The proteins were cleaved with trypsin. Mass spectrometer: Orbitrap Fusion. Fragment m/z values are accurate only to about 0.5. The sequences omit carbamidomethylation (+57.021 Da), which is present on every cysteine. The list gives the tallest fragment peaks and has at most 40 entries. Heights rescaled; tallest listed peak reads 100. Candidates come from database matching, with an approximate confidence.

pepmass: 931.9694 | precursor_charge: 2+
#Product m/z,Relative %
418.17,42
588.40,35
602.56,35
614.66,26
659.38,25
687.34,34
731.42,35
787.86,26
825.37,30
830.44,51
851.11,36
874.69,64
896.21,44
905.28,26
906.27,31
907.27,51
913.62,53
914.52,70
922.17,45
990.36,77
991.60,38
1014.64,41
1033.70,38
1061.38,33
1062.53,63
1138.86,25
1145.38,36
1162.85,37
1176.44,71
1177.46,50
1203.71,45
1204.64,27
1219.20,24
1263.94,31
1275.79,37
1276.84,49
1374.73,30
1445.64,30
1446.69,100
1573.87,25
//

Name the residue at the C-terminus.
Arginine, R.

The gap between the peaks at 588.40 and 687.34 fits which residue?
Difference 98.94, in line with valine (V) (residue mass 99.07).

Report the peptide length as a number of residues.
It has 17 residues.

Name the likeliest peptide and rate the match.
FVLEVVDACVEAIGADR (prob. 99%)

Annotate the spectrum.
y4 = 418.17, b5 = 588.40, y6 = 602.56, a6 = 659.38, b6 = 687.34, y7 = 731.42, y8 = 830.44, y9 = 990.36, b9 = 1033.70, y10 = 1061.38, y11 = 1176.44, y11 13C = 1177.46, y12 = 1275.79, y13 = 1374.73, b13 = 1445.64, b15 = 1573.87

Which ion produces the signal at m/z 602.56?
The signal at m/z 602.56 corresponds to y6, namely the last 6 residues (AIGADR), charge 1+.

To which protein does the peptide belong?
NADH:flavin oxidoreductase/NADH oxidase N-terminal domain-containing protein (KP509_34G043100, A0A8T2QKV0), residues 210 to 226.

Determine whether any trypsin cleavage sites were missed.
Count: 0.